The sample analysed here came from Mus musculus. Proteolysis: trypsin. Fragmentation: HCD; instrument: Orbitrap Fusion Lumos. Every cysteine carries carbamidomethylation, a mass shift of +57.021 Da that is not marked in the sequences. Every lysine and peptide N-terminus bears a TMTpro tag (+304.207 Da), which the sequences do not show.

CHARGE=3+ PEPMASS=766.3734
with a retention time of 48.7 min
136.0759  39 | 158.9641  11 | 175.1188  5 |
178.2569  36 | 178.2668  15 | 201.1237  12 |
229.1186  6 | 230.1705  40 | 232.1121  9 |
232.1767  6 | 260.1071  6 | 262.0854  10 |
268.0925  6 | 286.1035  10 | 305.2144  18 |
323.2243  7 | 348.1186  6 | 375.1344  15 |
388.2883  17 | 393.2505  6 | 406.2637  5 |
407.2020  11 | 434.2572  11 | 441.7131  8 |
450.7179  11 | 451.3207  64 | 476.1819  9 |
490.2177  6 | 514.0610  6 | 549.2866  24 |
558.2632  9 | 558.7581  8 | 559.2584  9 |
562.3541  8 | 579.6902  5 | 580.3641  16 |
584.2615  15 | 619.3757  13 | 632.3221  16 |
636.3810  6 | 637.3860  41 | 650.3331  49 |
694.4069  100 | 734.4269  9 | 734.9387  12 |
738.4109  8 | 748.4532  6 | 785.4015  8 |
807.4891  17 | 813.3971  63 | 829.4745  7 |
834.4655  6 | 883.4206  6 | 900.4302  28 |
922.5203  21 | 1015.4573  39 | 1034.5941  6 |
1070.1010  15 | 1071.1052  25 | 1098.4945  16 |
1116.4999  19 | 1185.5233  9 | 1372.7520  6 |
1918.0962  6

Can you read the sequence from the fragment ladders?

Given a precursor m/z of 766.3734 and a charge of 3+, the neutral mass equals 2296.098 Da.

The y ladder begins at 19.018 (water plus a proton) and is read from the C-terminus:
y1 451.3207: +432.3029 = K(+304.21)
y2 580.3641: +129.0434 = E
y3 637.3860: +57.0219 = G
y4 694.4069: +57.0209 = G
y5 807.4891: +113.0822 = L/I
y6 922.5203: +115.0312 = D
From: last y ion; to: whole peptide (MH+); difference: 1374.59 = an unassigned stretch

From the N-terminus, the b series, with one proton (1.007) as its origin:
b1 434.2572: +433.2499 = E with the terminal +304.21
b2 549.2866: +115.0294 = D
b3 650.3331: +101.0465 = T
b4 813.3971: +163.0640 = Y
b5 900.4302: +87.0331 = S
b6 1015.4573: +115.0271 = D
b7 1116.4999: +101.0426 = T

b 1116.4999 plus y 922.5203 differs from the neutral mass plus two protons by 259.09 = a gap consistent with C(+57.02) + V, or M + Q

What the steps support is EDTYSDT[259.09 Da]DLGGEK; they leave the rest open. Any L could be I.

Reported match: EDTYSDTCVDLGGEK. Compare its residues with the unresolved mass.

259.09 Da is C[Carbamidomethyl]V, whose residues add up to 259.099.
Its calculated mass is 2296.103 Da, and the precursor gives 2296.098.

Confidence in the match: 99%
Fragment matches: y1 = 451.3207 | y2 = 580.3641 | y3 = 637.3860 | y4 = 694.4069 | y5 = 807.4891 | y6 = 922.5203 | b1 = 434.2572 | b2 = 549.2866 | b3 = 650.3331 | b4 = 813.3971 | b5 = 900.4302 | b6 = 1015.4573 | b7 = 1116.4999 | y2-H2O = 562.3541 | y3-H2O = 619.3757 | b3-H2O = 632.3221 | b7-H2O = 1098.4945 | a1 = 406.2637 | a4 = 785.4015 | int DL-CO = 201.1237 | int DL = 229.1186 | int CV-CO = 232.1121 | int CV = 260.1071 | int TC = 262.0854 | int CVD = 375.1344 | int DTCV = 476.1819 | immonium Y = 136.0759 | tag ion = 305.2144